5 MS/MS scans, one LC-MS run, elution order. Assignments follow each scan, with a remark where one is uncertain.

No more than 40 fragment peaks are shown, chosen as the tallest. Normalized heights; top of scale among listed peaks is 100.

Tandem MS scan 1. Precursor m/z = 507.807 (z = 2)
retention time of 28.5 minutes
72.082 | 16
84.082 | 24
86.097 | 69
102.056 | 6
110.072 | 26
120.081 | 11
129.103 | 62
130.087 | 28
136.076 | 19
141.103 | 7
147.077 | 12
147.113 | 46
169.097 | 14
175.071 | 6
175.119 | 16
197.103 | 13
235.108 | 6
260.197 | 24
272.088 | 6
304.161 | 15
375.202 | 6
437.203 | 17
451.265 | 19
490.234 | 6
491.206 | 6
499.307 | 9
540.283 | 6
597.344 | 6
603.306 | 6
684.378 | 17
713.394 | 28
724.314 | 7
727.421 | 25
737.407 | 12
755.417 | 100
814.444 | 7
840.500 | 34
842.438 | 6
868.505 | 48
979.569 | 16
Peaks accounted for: 147.113 = y1+ +K | 260.197 = y2+ +L | 597.344 = b6+ | 684.378 = b7+ +S | 755.417 = b8+ +A | 868.505 = b9+ +L | 129.103 = y1-H2O+ | 130.087 = y1-NH3+ | 197.103 = b2-NH3+ | 737.407 = b8-H2O+ | 727.421 = a8+ | 840.500 = a9+ | 84.082 = K-NH3 immonium | 86.097 = L/I immonium
Candidate: GRALQASALK (fairly confident, 90%)
Modifications: none
Bond coverage: 4 of 9
Neutral mass: 1013.599 Da

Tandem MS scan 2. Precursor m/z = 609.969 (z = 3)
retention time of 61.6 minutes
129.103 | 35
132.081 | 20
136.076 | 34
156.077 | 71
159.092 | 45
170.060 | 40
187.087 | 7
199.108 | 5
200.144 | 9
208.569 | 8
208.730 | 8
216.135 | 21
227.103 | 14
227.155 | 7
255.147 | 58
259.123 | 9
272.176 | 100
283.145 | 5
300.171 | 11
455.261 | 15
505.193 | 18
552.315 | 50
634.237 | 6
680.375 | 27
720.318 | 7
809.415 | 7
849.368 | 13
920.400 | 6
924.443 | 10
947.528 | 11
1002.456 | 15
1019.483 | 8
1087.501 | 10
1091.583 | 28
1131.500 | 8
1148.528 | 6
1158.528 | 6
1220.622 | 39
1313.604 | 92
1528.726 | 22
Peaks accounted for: 156.077 = y1+ +H | 255.147 = y2+ +V | 455.261 = y4+ +SI | 552.315 = y5+ +P | 680.375 = y7+ +AG | 809.415 = y8+ +E | 924.443 = y9+ +D | 1087.501 = y10+ +Y | 1313.604 = y12+ +PE | 1528.726 = y14+ +SK | 300.171 = b2+ +WI | 1019.483 = b8+ | 1148.528 = b9+ +E | 1002.456 = b8-NH3+ | 1131.500 = b9-NH3+ | 272.176 = a2+ | 199.108 = int(PE-CO) | 216.135 = int(SK) | 227.103 = int(PE) | 505.193 = int(PEYD) | 634.237 = int(PEYDE) | 136.076 = Y immonium | 159.092 = W immonium
Candidate: WISKPEYDEAGPSIVH (confident, 99%)
Modifications: none
Bond coverage: 10 of 15
Neutral mass: 1826.885 Da

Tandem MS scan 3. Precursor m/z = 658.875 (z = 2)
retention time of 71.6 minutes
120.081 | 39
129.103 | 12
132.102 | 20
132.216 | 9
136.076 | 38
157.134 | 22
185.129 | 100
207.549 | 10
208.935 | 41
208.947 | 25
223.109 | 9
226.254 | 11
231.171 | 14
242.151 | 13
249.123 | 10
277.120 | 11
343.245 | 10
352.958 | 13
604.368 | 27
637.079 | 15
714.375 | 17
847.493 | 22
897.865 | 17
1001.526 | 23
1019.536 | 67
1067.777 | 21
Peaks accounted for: 132.102 = y1+ +L | 231.171 = y2+ +V | 604.368 = y6+ | 847.493 = y9+ +SGV | 1019.536 = y11+ +GD | 185.129 = b2+ +LA | 1001.526 = y11-H2O+ | 157.134 = a2+ | 242.151 = int(ALG)
Candidate: LALGDSGVGKTSVL (fairly confident, 90%)
Modifications: none
Bond coverage: 6 of 13
Neutral mass: 1315.735 Da

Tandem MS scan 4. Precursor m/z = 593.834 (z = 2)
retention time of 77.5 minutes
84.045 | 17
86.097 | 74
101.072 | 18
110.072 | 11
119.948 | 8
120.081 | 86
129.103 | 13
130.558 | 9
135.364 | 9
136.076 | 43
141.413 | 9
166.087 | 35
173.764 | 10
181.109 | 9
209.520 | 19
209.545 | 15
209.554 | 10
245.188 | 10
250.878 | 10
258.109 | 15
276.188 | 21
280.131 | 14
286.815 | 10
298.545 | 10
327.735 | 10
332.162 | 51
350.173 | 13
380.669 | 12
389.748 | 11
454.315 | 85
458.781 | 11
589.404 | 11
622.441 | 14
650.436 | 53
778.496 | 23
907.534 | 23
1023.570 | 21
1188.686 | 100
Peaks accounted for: 166.087 = y1+ +F | 280.131 = y2+ +N | 454.315 = b4+ | 276.188 = b5++ +P | 650.436 = b6+ +V | 778.496 = b7+ +Q | 389.748 = b7++ | 907.534 = b8+ +E | 622.441 = a6+ | 258.109 = int(QE) | 84.045 = E-H2O immonium | 86.097 = L/I immonium | 101.072 = Q immonium | 120.081 = F immonium
Candidate: ARLLPVQENF (confident, 99%)
Modifications: none
Bond coverage: 6 of 9
Neutral mass: 1185.653 Da

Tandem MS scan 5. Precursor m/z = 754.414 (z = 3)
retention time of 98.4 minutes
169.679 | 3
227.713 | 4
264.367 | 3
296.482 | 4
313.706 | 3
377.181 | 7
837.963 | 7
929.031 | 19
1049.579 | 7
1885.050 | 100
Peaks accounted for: 377.181 = y3+ +PNF | 1049.579 = y18++ | 837.963 = b14++ | 1885.050 = b16+ +PL
Candidate: YRKLLEGEESRISLPLPNF (tentative, 60%) or something unlisted (tentative, 40%)
Neutral mass: 2260.220 Da

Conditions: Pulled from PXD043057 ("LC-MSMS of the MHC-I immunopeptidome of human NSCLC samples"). The origin of the sample is Homo sapiens. Sample details: material: lung tumor tissue; clinical group: non-small cell lung carcinoma; extract: MHC class I immunoprecipitation (W6/32), eluted peptides. The peptides were analyzed without enzymatic digestion. Measurements were performed with orbitrap as the instrument.